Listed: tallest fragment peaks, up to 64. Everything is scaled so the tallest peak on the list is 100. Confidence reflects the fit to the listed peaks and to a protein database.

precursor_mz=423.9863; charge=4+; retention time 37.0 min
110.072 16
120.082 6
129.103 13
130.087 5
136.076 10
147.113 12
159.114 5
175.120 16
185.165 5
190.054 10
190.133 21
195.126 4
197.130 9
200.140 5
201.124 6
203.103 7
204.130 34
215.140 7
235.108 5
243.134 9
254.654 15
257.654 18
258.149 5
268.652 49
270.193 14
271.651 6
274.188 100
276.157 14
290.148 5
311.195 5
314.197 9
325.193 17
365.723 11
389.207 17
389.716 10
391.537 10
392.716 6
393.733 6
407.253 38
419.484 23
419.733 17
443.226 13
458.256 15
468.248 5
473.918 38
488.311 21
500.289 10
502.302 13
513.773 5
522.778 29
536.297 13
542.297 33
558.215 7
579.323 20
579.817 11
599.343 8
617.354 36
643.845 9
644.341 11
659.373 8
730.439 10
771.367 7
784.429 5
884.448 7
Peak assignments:
175.120 y1
274.188 y2
393.733 y6++
458.256 y7++
522.778 y8++
579.323 y9++
643.845 y10++
270.193 b2
407.253 b3
204.130 b3++
536.297 b4
268.652 b4++
325.193 b5++
389.716 b6++
473.918 b11+++
513.773 y8-H2O++
195.126 b3-H2O++
644.341 b10-NH3++
419.484 precursor-H2O++++
419.733 precursor-NH3++++
215.140 int(EL-CO)
243.134 int(EL)
110.072 H immonium
Peptide call: RLHELEEQLRDVR - 99%
PTMs: none
Formula: C71H121N25O23
Theoretical neutral mass: 1691.9067 Da
Mass error: +5.5 ppm
Matched intensity: 54%
Bonds covered: 8 of 12
From protein: Coiled-coil domain-containing protein 120 (CCDC120, Q96HB5)
Protein positions: 156-168
Species: Homo sapiens
Precursor neutral mass: 1691.916 Da
Order not fixed by the main ion series: R1-L2, Q8-D11

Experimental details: Sample species: Homo sapiens. Digested with trypsin. MS2 fragmentation method: HCD.